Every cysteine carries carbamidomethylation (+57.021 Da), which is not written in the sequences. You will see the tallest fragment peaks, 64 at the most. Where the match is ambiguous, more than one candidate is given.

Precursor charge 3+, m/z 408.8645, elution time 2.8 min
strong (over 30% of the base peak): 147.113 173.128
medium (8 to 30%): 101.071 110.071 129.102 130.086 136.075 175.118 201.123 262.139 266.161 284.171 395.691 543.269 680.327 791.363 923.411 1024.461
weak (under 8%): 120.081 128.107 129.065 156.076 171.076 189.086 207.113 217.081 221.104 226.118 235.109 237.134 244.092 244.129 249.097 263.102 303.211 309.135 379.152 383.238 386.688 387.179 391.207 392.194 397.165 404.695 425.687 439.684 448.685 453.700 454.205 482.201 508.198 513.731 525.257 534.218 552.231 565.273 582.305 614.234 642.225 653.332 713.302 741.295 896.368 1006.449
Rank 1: SLTDQHCVHK, confident
PTMs: only the fixed ones; Error: -0.0 ppm; Explained intensity: 68%; Bond coverage: 8 of 9; Order not fixed by the main ion series: S1-L2
Peak identities:
147.113 → y(1)+
284.171 → y(2)+
383.238 → y(3)+
543.269 → y(4)+
680.327 → y(5)+
404.695 → y(6)++
923.411 → y(7)+
1024.461 → y(8)+
201.123 → b(2)+
129.102 → y(1)-H2O+
130.086 → y(1)-NH3+
266.161 → y(2)-H2O+
525.257 → y(4)-H2O+
791.363 → y(6)-NH3+
453.700 → y(7)-NH3++
1006.449 → y(8)-H2O+
173.128 → a(2)+
189.086 → int. TD-CO
217.081 → int. TD
237.134 → int. VH
244.092 → int. DQ
397.165 → int. HCV
482.201 → int. TDQH
534.218 → int. HCVH
101.071 → immonium Q
110.071 → immonium H
454.205 → y(7)-NH3++ isotope

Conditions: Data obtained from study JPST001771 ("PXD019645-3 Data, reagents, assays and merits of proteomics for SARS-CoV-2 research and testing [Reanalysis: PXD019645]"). Sample details: material: cells. Digestion of the proteins employed trypsin. The spectra were recorded on Orbitrap Fusion Lumos.